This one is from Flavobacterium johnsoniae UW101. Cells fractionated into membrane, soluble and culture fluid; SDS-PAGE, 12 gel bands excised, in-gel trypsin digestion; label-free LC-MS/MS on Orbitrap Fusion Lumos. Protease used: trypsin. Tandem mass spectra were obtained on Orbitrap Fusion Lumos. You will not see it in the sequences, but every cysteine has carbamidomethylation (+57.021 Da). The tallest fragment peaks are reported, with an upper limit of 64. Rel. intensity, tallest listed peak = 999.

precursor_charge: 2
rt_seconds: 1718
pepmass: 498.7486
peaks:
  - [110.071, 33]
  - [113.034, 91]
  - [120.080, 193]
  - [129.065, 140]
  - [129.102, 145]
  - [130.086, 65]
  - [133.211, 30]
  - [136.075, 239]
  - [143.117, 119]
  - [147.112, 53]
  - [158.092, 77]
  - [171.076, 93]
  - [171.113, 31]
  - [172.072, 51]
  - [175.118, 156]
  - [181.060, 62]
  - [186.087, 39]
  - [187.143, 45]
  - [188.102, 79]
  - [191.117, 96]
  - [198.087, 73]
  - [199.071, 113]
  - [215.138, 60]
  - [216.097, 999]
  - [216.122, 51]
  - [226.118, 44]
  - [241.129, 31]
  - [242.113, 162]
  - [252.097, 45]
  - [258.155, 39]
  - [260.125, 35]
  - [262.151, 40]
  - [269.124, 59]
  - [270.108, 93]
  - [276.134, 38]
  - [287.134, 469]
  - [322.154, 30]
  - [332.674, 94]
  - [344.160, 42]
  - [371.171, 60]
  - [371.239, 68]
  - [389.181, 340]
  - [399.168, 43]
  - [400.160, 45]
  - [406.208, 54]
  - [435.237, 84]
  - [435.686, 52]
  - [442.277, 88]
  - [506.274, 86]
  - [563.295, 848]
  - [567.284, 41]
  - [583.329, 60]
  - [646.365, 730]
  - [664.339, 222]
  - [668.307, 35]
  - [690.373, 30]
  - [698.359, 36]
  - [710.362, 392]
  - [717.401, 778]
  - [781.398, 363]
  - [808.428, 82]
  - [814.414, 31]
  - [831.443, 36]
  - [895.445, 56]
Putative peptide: TNAFGAIM[Oxidation]R
Posterior probability: 99%
Mods: oxidation on M8
Molecular formula: C42H69N13O13S
Calculated monoisotopic mass: 995.4859 Da
Precursor error: -3.2 ppm
Intensity explained: 72%
Bond coverage: 8 of 8
Taxon: Flavobacterium johnsoniae
Precursor neutral mass: 995.483 Da
Order not fixed by the main ion series: none
Assigned peaks:
216.10: b2
563.30: y5
717.40: y7-CH4SO
646.37: y6-CH4SO
287.13: b3
710.36: y6
781.40: y7
389.18: int(GAIM[Oxidation])
120.08: imm F
175.12: y1
129.07: int(GA)
199.07: b2-NH3
270.11: b3-NH3
442.28: y4-CH4SO
506.27: y4
435.24: y3
188.10: a2
158.09: y1-NH3
198.09: b2-H2O
371.24: y3-CH4SO
269.12: b3-H2O
895.45: y8
186.09: int(NA)
258.16: y2-CH4SO
276.13: int(AFG)
831.44: y8-CH4SO
322.15: y2